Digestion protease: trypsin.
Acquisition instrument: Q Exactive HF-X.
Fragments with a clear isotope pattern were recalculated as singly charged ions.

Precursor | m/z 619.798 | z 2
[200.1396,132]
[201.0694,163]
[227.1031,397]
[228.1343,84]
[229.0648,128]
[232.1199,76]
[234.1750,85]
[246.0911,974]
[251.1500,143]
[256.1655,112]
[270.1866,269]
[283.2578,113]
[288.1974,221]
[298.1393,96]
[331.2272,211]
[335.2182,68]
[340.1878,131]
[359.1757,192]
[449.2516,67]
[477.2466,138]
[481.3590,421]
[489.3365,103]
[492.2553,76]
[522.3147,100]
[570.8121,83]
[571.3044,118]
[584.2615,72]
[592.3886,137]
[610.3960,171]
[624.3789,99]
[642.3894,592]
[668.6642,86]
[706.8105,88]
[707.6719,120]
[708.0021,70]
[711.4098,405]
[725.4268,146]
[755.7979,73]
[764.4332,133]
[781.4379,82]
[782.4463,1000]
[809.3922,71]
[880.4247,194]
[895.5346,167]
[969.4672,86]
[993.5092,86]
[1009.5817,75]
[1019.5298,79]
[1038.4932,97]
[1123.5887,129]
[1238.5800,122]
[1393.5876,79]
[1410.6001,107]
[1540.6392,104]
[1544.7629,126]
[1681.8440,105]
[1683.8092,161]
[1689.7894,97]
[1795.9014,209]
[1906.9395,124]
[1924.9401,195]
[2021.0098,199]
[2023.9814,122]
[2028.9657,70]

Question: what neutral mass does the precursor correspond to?
(m/z − 1.00728) × 2 = 1237.581 Da.

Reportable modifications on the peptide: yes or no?
Yes. To report: phosphorylation on S5 and a SILAC label on K11.

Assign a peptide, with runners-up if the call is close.
- MNIAS(ph)PGTVHK(+4) (high)

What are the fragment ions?
y8-H3PO4 at 782.4463; b2 at 246.0911; y6 at 642.3894; y7-H3PO4 at 711.4098; y2-H2O at 270.1866; y2 at 288.1974; y8 at 880.4247; b3 at 359.1757; y9-H3PO4 at 895.5346; b2-NH3 at 229.0648; y6-H2O at 624.3789; y9 at 993.5092; precursor-H3PO4(2+) at 570.8121; int(PGTVH) at 492.2553; y10-H3PO4 at 1009.5817; y7 at 809.3922

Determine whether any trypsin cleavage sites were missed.
None present.

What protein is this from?
SNF-related serine/threonine-protein kinase (SNRK, Q9NRH2), residues 514 to 524.